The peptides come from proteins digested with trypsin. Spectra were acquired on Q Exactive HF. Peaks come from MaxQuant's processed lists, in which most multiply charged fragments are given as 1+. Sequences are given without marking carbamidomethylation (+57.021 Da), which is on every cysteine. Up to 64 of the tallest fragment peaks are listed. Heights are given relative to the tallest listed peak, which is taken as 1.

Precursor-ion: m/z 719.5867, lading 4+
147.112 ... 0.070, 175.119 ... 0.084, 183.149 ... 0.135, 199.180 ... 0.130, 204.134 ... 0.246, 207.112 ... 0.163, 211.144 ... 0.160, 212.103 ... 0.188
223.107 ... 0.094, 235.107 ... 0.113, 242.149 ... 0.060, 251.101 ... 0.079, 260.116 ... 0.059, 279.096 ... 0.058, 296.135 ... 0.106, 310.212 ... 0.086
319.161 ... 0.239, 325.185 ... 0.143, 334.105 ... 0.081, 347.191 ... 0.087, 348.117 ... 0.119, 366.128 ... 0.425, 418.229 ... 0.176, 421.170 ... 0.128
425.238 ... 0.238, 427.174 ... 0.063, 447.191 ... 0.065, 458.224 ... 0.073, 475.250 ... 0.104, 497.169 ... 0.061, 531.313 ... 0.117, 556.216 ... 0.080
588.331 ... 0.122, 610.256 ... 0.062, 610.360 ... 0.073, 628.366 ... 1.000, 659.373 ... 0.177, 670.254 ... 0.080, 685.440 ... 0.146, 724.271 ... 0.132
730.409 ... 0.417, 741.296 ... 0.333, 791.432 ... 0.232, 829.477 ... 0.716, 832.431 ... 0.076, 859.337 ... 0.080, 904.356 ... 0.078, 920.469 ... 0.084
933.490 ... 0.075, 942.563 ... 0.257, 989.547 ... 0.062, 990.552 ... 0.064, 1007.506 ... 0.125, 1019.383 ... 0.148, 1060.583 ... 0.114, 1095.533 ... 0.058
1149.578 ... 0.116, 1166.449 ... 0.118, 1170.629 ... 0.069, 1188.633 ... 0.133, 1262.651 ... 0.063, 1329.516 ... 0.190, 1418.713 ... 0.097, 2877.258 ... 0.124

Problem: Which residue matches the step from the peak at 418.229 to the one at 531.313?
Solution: Difference 113.084, in line with leucine or isoleucine (L/I) (residue mass 113.084).

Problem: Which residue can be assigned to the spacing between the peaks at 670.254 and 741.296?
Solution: Gap 71.042: alanine (A), residue mass 71.037.

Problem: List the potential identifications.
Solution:
* GTHMENAYDFYKPNLSSEYPLVDGK (99%)

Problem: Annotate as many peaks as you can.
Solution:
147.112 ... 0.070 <y1>, 175.119 ... 0.084 <?>, 183.149 ... 0.135 <?>, 199.180 ... 0.130 <?>, 204.134 ... 0.246 <y2>, 207.112 ... 0.163 <?>, 211.144 ... 0.160 <?>, 212.103 ... 0.188 <?>
223.107 ... 0.094 <?>, 235.107 ... 0.113 <?>, 242.149 ... 0.060 <?>, 251.101 ... 0.079 <?>, 260.116 ... 0.059 <?>, 279.096 ... 0.058 <?>, 296.135 ... 0.106 <b3>, 310.212 ... 0.086 <int. PLV>
319.161 ... 0.239 <y3>, 325.185 ... 0.143 <int. PNL>, 334.105 ... 0.081 <?>, 347.191 ... 0.087 <?>, 348.117 ... 0.119 <?>, 366.128 ... 0.425 <?>, 418.229 ... 0.176 <y4>, 421.170 ... 0.128 <?>
425.238 ... 0.238 <int. PLVD>, 427.174 ... 0.063 <b4>, 447.191 ... 0.065 <?>, 458.224 ... 0.073 <?>, 475.250 ... 0.104 <?>, 497.169 ... 0.061 <?>, 531.313 ... 0.117 <y5>, 556.216 ... 0.080 <b5>
588.331 ... 0.122 <?>, 610.256 ... 0.062 <?>, 610.360 ... 0.073 <y6-H2O>, 628.366 ... 1.000 <y6>, 659.373 ... 0.177 <?>, 670.254 ... 0.080 <b6>, 685.440 ... 0.146 <?>, 724.271 ... 0.132 <b7-NH3>
730.409 ... 0.417 <?>, 741.296 ... 0.333 <b7>, 791.432 ... 0.232 <y7>, 829.477 ... 0.716 <?>, 832.431 ... 0.076 <?>, 859.337 ... 0.080 <?>, 904.356 ... 0.078 <b8>, 920.469 ... 0.084 <y8>
933.490 ... 0.075 <?>, 942.563 ... 0.257 <?>, 989.547 ... 0.062 <?>, 990.552 ... 0.064 <?>, 1007.506 ... 0.125 <y9>, 1019.383 ... 0.148 <b9>, 1060.583 ... 0.114 <?>, 1095.533 ... 0.058 <?>
1149.578 ... 0.116 <?>, 1166.449 ... 0.118 <b10>, 1170.629 ... 0.069 <?>, 1188.633 ... 0.133 <?>, 1262.651 ... 0.063 <?>, 1329.516 ... 0.190 <b11>, 1418.713 ... 0.097 <y13>, 2877.258 ... 0.124 <?>

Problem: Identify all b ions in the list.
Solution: b3, b4, b5, b6, b7, b8, b9, b10 and b11.